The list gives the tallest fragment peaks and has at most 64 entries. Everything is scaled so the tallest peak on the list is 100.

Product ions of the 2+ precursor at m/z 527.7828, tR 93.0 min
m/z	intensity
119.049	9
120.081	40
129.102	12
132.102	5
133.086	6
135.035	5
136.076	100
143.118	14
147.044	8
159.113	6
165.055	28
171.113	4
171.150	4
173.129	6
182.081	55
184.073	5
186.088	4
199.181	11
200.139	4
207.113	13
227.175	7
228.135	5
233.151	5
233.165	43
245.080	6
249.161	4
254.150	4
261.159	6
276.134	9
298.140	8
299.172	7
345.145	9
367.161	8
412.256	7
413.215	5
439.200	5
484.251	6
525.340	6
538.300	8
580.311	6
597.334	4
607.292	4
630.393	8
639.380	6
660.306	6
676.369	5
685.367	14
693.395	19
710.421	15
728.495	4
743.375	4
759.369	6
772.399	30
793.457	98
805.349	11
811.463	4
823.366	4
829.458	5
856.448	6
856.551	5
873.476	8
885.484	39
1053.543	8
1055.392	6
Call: LLANINAYY
Chance of being right: 99%
Other possibilities: n/a
PTMs: none
Calculated mass: 1053.5495 Da
Precursor mass error: +1.5 ppm
Bonds covered: 6 of 8
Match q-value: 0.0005
Stretches of unproven order: A3-N4
Peaks accounted for: 136.076 is immonium Y; 182.081 is y(1); 693.395 is b(7)-NH3; 710.421 is b(7); 199.181 is a(2); 345.145 is y(2); 873.476 is b(8); 412.256 is b(4); 299.172 is LAN internal; 227.175 is b(2); 525.340 is b(5); 639.380 is b(6); 413.215 is ANIN internal

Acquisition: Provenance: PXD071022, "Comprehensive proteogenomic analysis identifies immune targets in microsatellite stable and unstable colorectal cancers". Source organism: Homo sapiens. Sample details: material: primary tumor tissue (colon); clinical group: gastrointestinal stromal tumor; extract: HLA class I peptides (W6/32 immunoprecipitation). No digest: the peptides were measured without adding a protease. Instrument | Orbitrap Ascend.